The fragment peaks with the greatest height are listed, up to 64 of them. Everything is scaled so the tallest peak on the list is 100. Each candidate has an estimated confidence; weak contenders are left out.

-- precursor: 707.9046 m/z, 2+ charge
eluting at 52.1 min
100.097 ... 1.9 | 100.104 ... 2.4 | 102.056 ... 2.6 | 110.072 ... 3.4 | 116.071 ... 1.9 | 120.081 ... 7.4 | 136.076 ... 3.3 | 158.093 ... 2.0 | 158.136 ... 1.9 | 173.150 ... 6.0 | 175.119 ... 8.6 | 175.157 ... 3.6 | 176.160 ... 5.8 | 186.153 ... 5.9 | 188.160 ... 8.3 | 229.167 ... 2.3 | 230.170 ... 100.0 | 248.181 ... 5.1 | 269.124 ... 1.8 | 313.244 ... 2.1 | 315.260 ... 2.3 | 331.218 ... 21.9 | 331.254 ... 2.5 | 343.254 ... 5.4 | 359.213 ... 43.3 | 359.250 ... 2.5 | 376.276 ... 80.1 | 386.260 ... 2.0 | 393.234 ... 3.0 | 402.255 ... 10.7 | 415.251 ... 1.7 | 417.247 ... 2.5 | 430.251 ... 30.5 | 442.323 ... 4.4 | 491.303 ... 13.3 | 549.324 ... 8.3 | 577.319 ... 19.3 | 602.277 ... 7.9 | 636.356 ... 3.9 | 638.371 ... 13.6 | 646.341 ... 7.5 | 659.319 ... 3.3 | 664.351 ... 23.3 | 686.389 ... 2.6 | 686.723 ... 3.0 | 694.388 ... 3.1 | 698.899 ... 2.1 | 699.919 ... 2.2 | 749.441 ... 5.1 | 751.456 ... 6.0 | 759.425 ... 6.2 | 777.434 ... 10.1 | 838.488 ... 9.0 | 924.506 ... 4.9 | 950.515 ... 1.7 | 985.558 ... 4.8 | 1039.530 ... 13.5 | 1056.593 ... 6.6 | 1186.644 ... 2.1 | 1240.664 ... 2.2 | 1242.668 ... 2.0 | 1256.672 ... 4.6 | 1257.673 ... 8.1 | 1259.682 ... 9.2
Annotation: 376.276: y1 +K(+229.16) | 491.303: y2 +D | 638.371: y3 +F | 751.456: y4 +L | 838.488: y5 +S | 985.558: y6 +F | 1056.593: y7 +A | 359.213: b1 +(+229.16)-E | 430.251: b2 +A | 577.319: b3 +F | 664.351: b4 +S | 777.434: b5 +L | 924.506: b6 +F | 1039.530: b7 +D | 359.250: y1-NH3 | 646.341: b4-H2O | 759.425: b5-H2O | 331.218: a1 | 402.255: a2 | 549.324: a3 | 636.356: a4 | 749.441: a5 | 698.899: p-H2O^2 | 102.056: imm(E) | 120.081: imm(F) | 230.170: whole tag
Sequences that fit:
1) (+229.16)-EAFSLFDK(+229.16) - 99%
PTMs: a TMT 6/10/11-plex tag on the N-terminus and a TMT 6/10/11-plex tag on K8
Molecular formula: C61[13C]8H105N11[15N]2O18
Residues whose order the peaks leave open: none

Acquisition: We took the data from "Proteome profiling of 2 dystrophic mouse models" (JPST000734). Species sampled: Mus musculus. The sample: strain: C57BL/6 background; material: tibialis anterior muscle; health: mixed: healthy and Duchenne muscular dystrophy models; time: 80 weeks of age; multiplexed genotypes: wild type, mdx, mdx52 (3 mice each); fraction: IEF fraction 43. Digestion protease: trypsin. Run on Q Exactive, fragmented with HCD.